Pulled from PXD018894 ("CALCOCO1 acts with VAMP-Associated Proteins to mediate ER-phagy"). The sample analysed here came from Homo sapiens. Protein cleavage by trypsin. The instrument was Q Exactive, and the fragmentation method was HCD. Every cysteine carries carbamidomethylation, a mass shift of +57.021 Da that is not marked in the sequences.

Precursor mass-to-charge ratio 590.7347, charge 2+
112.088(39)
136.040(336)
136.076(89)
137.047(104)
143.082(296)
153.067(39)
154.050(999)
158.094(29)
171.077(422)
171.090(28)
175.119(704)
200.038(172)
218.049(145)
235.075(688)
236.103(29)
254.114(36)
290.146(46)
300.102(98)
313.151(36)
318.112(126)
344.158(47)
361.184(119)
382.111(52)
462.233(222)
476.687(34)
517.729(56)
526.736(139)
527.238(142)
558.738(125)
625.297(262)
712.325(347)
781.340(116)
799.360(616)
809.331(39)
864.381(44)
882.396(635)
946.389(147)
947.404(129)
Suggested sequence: SM[Oxidation]M[Oxidation]SSYTADR (confidence 99%)
Modifications: oxidation on M2 and oxidation on M3
Formula: C45H73N13O20S2
Calculated mass: 1179.4536 Da
Precursor error: +1.0 ppm
Cleavages seen: 8 of 9
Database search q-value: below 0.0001
Protein's organism: Homo sapiens
Precursor neutral mass: 1179.455 Da
Order not fixed by the main ion series: S1-M2
Identified fragments:
112.088  imm. R-17
136.076  imm. Y
158.094  y1-17
171.077  b2-64
175.119  y1
235.075  b2
290.146  y2
313.151  y5(2+)
318.112  b3-64
344.158  y3-17
361.184  y3
382.111  b3
462.233  y4
558.738  precursor-64(2+)
625.297  y5
712.325  y6
799.360  y7
882.396  y8-64
946.389  y8